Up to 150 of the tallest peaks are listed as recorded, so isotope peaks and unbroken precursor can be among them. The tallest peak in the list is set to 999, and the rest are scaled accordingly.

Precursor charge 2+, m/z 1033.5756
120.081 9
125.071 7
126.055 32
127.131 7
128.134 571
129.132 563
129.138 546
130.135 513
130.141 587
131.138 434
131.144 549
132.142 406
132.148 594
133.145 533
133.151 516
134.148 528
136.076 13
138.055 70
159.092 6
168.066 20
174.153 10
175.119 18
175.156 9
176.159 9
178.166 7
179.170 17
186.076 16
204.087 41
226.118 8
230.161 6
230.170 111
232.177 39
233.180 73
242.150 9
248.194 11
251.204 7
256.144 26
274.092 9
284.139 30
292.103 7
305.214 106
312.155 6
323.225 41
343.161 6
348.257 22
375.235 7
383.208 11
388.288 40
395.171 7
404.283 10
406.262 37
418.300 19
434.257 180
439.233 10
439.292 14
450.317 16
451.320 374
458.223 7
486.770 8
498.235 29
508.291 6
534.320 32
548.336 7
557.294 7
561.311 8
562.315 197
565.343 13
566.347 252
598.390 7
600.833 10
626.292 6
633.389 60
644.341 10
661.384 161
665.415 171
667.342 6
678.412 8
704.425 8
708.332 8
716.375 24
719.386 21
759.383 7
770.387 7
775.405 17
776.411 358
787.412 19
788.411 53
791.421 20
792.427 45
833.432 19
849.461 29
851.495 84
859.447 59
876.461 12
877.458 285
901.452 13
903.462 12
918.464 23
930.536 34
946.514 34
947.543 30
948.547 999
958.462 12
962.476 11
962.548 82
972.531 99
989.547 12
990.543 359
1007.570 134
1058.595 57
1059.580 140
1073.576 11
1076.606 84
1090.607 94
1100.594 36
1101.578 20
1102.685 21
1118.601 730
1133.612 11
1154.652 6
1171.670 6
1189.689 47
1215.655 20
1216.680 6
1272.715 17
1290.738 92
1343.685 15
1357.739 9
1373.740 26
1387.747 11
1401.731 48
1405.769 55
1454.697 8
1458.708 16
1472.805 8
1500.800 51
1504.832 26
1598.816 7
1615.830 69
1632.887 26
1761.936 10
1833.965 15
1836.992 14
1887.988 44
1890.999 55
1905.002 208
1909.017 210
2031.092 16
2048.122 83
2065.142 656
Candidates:
1. (tmtpro)-EQVDTLQPWVDK(tmtpro) (99%)
Molecular formula: C81[13C]14H150N18[15N]4O28; Theoretical neutral mass: 2065.1341 Da; Explained intensity: 81%; Backbone bonds with an ion: 11 of 11; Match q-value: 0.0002; Precursor neutral mass: 2065.137 Da; Order not fixed by the main ion series: none
Peaks accounted for: tag reporter at 127.131, tag reporter at 128.134, tag reporter at 129.132, tag reporter at 129.138, tag reporter at 130.135, tag reporter at 130.141, tag reporter at 131.138, tag reporter at 131.144, tag reporter at 132.142, tag reporter at 132.148, tag reporter at 133.145, tag reporter at 133.151, tag reporter at 134.148, immonium W at 159.092, internal-QP at 226.118, internal-LQ at 242.150, internal-PW-CO at 256.144, internal-PW at 284.139, intact tag at 305.214, internal-QVD at 343.161, internal-PWV at 383.208, a1 at 406.262, b1 at 434.257, y1 at 451.320, internal-DTLQ at 458.223, internal-PWVD at 498.235, a2 at 534.320, y2-H2O at 548.336, b2 at 562.315, y2 at 566.347, a3 at 633.389, b3 at 661.384, y3 at 665.415, b4-NH3 at 759.383, b4 at 776.411, a5 at 849.461, y4 at 851.495, b5-H2O at 859.447, b5 at 877.458, y5-H2O at 930.536, y5 at 948.547, a6 at 962.548, b6-H2O at 972.531, b6 at 990.543, y6-H2O at 1058.595, y6-NH3 at 1059.580, y6 at 1076.606, a7 at 1090.607, b7-H2O at 1100.594, b7-NH3 at 1101.578, b7 at 1118.601, y7-H2O at 1171.670, y7 at 1189.689, b8 at 1215.655, y8-H2O at 1272.715, y8 at 1290.738, a9 at 1373.740, y9-H2O at 1387.747, b9 at 1401.731, y9 at 1405.769, a10 at 1472.805, b10 at 1500.800, y10 at 1504.832, b11-NH3 at 1598.816, b11 at 1615.830, y11 at 1632.887

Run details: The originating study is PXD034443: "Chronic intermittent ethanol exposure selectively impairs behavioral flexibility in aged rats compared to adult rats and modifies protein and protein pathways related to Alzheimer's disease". organism=Rattus norvegicus. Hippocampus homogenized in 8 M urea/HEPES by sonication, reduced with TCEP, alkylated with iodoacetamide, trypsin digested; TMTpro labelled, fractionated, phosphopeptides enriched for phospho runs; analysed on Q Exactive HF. Sample details: material: hippocampus; time: aged (70 weeks old at start); tmt mix: ethanol gavage and water gavage rats; fraction: 21. Digestion was done with trypsin. The mass spectrometer was Q Exactive HF.